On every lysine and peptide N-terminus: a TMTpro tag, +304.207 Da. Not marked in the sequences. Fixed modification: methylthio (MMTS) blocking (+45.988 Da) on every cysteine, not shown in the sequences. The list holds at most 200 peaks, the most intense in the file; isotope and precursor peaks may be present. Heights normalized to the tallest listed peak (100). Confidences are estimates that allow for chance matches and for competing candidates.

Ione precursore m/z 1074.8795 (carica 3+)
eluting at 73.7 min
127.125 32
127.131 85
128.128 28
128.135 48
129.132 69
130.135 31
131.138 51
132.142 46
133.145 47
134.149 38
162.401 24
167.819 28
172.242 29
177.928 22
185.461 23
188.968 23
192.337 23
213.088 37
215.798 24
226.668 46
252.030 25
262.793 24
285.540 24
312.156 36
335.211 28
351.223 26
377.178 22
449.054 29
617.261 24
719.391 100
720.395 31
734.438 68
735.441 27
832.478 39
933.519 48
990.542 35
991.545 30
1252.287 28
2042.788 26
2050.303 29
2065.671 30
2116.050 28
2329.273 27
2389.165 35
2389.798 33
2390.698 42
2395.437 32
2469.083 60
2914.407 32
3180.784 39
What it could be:
  LEGDLTGPSVGVEVPDVELECPDAK, 60%
Observed mass: 3221.617 Da
Identified fragments: 734.438 -> y4 | 719.391 -> b4 | 832.478 -> b5 | 933.519 -> b6 | 990.542 -> b7 | 312.156 -> int VPD | 127.125 -> tag reporter | 127.131 -> tag reporter | 128.128 -> tag reporter | 128.135 -> tag reporter | 129.132 -> tag reporter | 130.135 -> tag reporter | 131.138 -> tag reporter | 132.142 -> tag reporter | 133.145 -> tag reporter | 134.149 -> tag reporter | 720.395 -> b4 isotope | 735.441 -> y4 isotope | 991.545 -> b7 isotope

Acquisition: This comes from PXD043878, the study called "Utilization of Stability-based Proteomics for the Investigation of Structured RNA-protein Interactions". Species: Homo sapiens. Recorded for this sample: strain: LNCaP; material: nuclear lysate. Enzymatic digestion was performed using trypsin. Mass spectrometer: Orbitrap Exploris 480. Fragmentation method: HCD.